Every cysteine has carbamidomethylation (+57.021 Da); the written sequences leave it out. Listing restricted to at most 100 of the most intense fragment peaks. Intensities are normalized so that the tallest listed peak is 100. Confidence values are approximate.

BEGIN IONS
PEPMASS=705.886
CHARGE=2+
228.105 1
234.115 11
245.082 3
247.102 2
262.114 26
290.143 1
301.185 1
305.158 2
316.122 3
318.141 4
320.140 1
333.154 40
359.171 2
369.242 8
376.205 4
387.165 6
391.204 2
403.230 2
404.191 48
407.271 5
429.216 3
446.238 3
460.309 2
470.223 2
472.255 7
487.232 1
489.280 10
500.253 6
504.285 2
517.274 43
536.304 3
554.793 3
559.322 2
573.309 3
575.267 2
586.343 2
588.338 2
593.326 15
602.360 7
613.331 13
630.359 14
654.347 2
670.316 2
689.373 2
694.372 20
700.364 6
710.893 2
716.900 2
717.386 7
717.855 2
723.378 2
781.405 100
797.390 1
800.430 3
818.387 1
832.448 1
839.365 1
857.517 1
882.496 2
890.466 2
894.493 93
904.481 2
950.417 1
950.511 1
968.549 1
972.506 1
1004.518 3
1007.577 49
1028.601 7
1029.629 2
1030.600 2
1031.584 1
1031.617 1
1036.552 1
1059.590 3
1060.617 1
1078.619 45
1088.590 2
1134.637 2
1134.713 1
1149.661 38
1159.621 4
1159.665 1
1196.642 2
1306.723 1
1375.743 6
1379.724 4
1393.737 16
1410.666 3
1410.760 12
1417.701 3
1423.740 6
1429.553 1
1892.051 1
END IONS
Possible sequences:
  NFAALLSTGEFLK (high, 99%)
Modified residues: none | Chemical formula: C66H103N15O19 | Monoisotopic mass: 1409.7555 Da | Explained intensity: 78% | Bond coverage: 9 of 12 | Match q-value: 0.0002 | From protein: Kelch-like protein 13 (Klhl13, Q80TF4) | Residues: 221-233 | Neutral mass: 1409.757 Da | Residues whose order the peaks leave open: N1-F2, F11-K13
Labelled peaks: 262.114 [b2]; 305.158 [a3]; 333.154 [b3]; 387.165 [b4-17]; 391.204 [y7^2]; 403.230 [internal FAAL]; 404.191 [b4]; 407.271 [y3]; 489.280 [a5]; 500.253 [b5-17]; 504.285 [y9^2]; 517.274 [b5]; 536.304 [y4]; 593.326 [y5]; 602.360 [a6]; 613.331 [b6-17]; 630.359 [b6]; 694.372 [y6]; 700.364 [b7-17]; 717.386 [b7]; 781.405 [y7]; 800.430 [b8-18]; 894.493 [y8]; 1004.518 [b10]; 1007.577 [y9]; 1060.617 [y10-18]; 1078.619 [y10]; 1149.661 [y11]; 1410.760 [parent]

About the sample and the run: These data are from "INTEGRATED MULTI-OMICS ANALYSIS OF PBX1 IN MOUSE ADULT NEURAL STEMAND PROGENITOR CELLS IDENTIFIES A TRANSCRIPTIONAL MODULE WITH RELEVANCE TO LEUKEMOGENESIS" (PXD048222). The sample derives from Mus musculus. The protease used was trypsin. Note that the instrument was timsTOF Pro 2. Peaks come from MaxQuant's processed lists, in which most multiply charged fragments are given as 1+.